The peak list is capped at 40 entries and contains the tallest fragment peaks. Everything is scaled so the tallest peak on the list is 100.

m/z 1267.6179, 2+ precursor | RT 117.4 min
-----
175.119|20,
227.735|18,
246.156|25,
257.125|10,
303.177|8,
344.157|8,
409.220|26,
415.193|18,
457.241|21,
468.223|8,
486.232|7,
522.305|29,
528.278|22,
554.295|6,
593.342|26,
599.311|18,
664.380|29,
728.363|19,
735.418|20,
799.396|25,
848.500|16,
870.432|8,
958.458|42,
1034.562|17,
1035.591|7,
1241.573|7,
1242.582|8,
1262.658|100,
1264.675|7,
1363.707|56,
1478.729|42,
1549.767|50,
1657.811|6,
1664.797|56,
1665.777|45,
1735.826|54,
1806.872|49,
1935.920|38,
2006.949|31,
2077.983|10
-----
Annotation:
y12: 1262.658
y16: 1664.797
y13: 1363.707
y17: 1735.826
y15: 1549.767
y18: 1806.872
y14: 1478.729
y19: 1935.920
y20: 2006.949
y4: 522.305
y6: 664.380
y3: 409.220
y5: 593.342
b8: 799.396
y2: 246.156
b5: 528.278
b4: 457.241
y7: 735.418
y1: 175.119
b7: 728.363
b6: 599.311
internal-SQQA: 415.193
y10: 1034.562
y8: 848.500
internal-QQ: 257.125
y21: 2077.983
internal-SQQ: 344.157
b9: 870.432
Peptide candidates:
#1 LSQQAAEAADADTPMGELAAALYAR | 99%
Chemical formula: C107H172N30O39S
Calculated mass: 2533.2119 Da
Share of listed intensity explained: 83%
Bond coverage: 19 of 24
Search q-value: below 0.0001
Protein match: 3-hydroxyisobutyrate dehydrogenase (Pden_4482, A1BAK2)
Location: 241-265
Observed mass: 2533.221 Da
Residues the ladder does not order: L1-Q4, P14-M15, G16-E17

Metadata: Source organism: Paracoccus denitrificans PD1222. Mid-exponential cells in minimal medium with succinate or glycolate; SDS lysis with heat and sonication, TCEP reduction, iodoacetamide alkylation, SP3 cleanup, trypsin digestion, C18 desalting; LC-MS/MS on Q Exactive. Sample conditions: strain: PD1222; material: cells; time: mid-exponential phase; extract: SDS lysate, tryptic peptides (SP3). Proteins were digested with trypsin. Spectra from Q Exactive.